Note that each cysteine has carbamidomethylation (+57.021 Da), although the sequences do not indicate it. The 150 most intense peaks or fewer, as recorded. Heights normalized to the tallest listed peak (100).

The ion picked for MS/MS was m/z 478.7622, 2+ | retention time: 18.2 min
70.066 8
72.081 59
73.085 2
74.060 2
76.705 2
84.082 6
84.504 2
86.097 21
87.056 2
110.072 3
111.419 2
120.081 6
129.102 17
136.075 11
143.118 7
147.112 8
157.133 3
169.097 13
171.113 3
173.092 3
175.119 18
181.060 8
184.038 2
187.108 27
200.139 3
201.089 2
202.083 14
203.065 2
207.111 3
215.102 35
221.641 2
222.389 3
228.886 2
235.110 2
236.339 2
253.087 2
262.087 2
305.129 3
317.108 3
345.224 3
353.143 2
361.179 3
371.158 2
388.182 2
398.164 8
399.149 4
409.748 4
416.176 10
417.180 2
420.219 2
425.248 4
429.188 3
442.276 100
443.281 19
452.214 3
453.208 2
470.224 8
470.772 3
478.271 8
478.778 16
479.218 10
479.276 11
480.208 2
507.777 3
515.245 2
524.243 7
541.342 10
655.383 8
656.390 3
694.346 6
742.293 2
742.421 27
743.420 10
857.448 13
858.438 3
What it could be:
#1 VDSNVPAVR 0.99
Bonds covered: 7 of 8; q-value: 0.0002; Protein: Uncharacterized protein (PSYICH_LOCUS5404, A0A9P0CRH0); Protein's organism: Psylliodes chrysocephalus; Precursor neutral mass: 955.510 Da; Order not fixed by the main ion series: A7-V8
Fragment matches: Imm-P (70.066); Imm-V (72.081); Imm-V 13C (73.085); Imm-N (87.056); internal AV-CO (143.118); internal PA (169.097); internal AV (171.113); y(1) (175.119); a(2) (187.108); internal SN (202.083); internal DS (203.065); b(2) (215.102); y(4)^2 (221.641); internal DSN (317.108); y(3) (345.224); a(4) (388.182); b(4)-H2O (398.164); b(4)-NH3 (399.149); b(4) (416.176); b(4) 13C (417.180); y(8)-H2O^2 (420.219); y(4)-NH3 (425.248); y(4) (442.276); y(4) 13C (443.281); b(5) (515.245); y(5) (541.342); y(6) (655.383); y(6) 13C (656.390); y(7) (742.421); y(7) 13C (743.420); y(8) (857.448)

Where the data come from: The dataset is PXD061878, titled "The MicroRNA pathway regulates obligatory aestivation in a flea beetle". The analysed material came from Psylliodes chrysocephalus. The sample: material: whole body, adult females (pool of 4). Proteins were subjected to digestion with trypsin. Measured on Q Exactive (HCD).